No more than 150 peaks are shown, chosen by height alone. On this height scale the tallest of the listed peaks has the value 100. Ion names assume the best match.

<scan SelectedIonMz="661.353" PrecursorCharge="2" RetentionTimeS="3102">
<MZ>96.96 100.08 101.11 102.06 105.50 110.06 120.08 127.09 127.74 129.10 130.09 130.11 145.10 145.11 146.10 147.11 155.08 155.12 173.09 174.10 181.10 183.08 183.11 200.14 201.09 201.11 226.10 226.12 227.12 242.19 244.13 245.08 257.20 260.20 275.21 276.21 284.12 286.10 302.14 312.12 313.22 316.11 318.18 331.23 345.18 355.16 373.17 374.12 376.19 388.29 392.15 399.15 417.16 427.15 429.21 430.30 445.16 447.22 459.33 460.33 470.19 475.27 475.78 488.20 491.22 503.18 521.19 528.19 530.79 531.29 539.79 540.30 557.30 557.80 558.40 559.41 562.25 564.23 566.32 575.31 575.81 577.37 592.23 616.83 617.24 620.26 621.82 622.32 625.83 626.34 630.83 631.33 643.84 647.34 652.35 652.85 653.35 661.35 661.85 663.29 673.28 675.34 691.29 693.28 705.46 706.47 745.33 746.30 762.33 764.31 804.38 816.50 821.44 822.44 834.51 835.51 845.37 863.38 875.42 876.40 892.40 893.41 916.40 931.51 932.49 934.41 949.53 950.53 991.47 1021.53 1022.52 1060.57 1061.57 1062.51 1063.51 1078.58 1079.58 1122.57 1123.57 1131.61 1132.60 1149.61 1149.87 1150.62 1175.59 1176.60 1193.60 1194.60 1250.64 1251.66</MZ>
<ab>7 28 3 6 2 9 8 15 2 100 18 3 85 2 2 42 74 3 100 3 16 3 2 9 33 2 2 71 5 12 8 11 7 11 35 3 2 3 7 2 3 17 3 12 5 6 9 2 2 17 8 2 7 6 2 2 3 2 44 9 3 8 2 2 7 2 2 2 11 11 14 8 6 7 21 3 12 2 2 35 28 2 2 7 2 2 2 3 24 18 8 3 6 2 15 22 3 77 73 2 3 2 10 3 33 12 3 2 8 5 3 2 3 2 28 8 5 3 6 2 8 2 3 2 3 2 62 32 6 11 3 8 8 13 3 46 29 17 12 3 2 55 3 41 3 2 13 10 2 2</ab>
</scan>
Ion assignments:
y1 +K: 147.11
y2 +K: 275.21
y3 +L: 388.29
y4 +A: 459.33
y5 +V: 558.40
y6 +F: 705.46
y7 +E: 834.51
y8 +N(deam): 949.53
y8^2: 475.27
y9 +E: 1078.58
y9^2: 539.79
y10 +A: 1149.61
y10^2: 575.31
y11^2 +T: 625.83
b2 +AT: 173.09
b3 +A: 244.13
b4 +E: 373.17
b5 +N(deam): 488.20
b6 +E: 617.24
b7 +F: 764.31
b8 +V: 863.38
b9 +A: 934.41
b11 +LK: 1175.59
y1-18: 129.10
y1-17: 130.09
y2-18: 257.20
y7-18: 816.50
y8-18: 931.51
y9-18: 1060.57
y9-18^2: 530.79
y10-18: 1131.61
y11-18^2: 616.83
b2-18: 155.08
b3-18: 226.12
b4-18: 355.16
b5-18: 470.19
b7-18: 746.30
b8-18: 845.37
b9-18: 916.40
a2: 145.10
a4: 345.18
p-18^2: 652.35
p^2: 661.35
internal AE-18: 183.08
internal AE: 201.09
internal LK: 242.19
internal EN(deam): 245.08
internal TAE-18: 284.12
internal TAE: 302.14
internal ALK: 313.22
internal AEN(deam): 316.11
internal FVA: 318.18
internal EFV: 376.19
internal N(deam)EF: 392.15
internal TAEN(deam): 417.16
internal AEN(deam)E: 445.16
internal N(deam)EFV: 491.22
internal EN(deam)EF: 521.19
K immonium: 101.11
E immonium: 102.06
F immonium: 120.08
y1-18 M+1: 130.11
a2 M+1: 146.10
b2 M+1: 174.10
b3-18 M+1: 227.12
y2 M+1: 276.21
y4 M+1: 460.33
y8^2 M+1: 475.78
y9-18^2 M+1: 531.29
y9^2 M+1: 540.30
y10^2 M+1: 575.81
y11^2 M+1: 626.34
p-18^2 M+1: 652.85
p-18^2 M+2: 653.35
p^2 M+1: 661.85
y6 M+1: 706.47
y7 M+1: 835.51
y8 M+1: 950.53
y9-18 M+1: 1061.57
y9 M+1: 1079.58
y10-18 M+1: 1132.60
y10 M+1: 1150.62
b11 M+1: 1176.60
Proposed peptide: ATAEN(deam)EFVALKK, high, 99%
Molecular formula: C59H96N14O20; Intensity explained: 81%; Bond coverage: 11 of 11

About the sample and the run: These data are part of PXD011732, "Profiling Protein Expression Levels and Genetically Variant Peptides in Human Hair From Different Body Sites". The biological material was derived from Homo sapiens. Digestion enzyme: trypsin. The mass spectrometer used was Q Exactive, with HCD as the fragmentation method.